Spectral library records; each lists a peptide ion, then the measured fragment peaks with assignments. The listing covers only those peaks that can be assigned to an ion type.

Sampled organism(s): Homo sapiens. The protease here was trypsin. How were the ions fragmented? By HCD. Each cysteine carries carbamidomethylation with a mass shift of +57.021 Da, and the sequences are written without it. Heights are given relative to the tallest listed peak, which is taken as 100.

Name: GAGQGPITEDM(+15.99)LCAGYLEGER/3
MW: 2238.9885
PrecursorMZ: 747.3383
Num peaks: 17
175.12 6 y1+
186.09 9 b3+
297.12 6 b4-NH3+
354.14 6 b5-NH3+
361.18 20 y3+
490.23 25 y4+
493.16 7 int. TEDM(+15.99)
563.29 8 b7-H2O+
564.28 9 b7-NH3+
603.31 38 y5+
766.37 19 y6+
823.39 100 y7+
894.43 85 y8+
926.42 9 b10+
1054.45 66 y9+
1073.45 11 b11+
1167.54 28 y10+
How sure: almost certain, 99%

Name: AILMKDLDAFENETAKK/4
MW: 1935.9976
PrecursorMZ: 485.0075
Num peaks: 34
102.06 11 imm(E)
120.08 79 imm(F)
129.10 40 y1-H2O+
130.09 6 y1-NH3+
147.11 13 y1+
157.13 86 a2+
185.13 25 b2+
200.14 3 int. AK
217.14 15 int. LM-CO
244.09 4 int. EN
245.13 5 int. LM
275.21 7 y2+
344.15 3 int. DLD
346.24 4 y3+
401.21 100 y7-H2O++
447.29 10 y4+
472.24 6 int. KDLD
488.25 4 int. LMKD
519.27 5 y9++
547.27 4 y14+++
576.34 7 y5+
576.78 4 y10++
584.97 6 y15+++
673.35 6 y6-NH3+
690.38 22 y6+
690.84 6 y12++
754.88 14 y13++
755.39 16 y13++ M+1
801.41 44 y7-H2O+
819.42 21 y7+
820.41 15 y14++
966.49 8 y8+
1037.53 4 y9+
1152.55 3 y10+
How sure: almost certain, 99%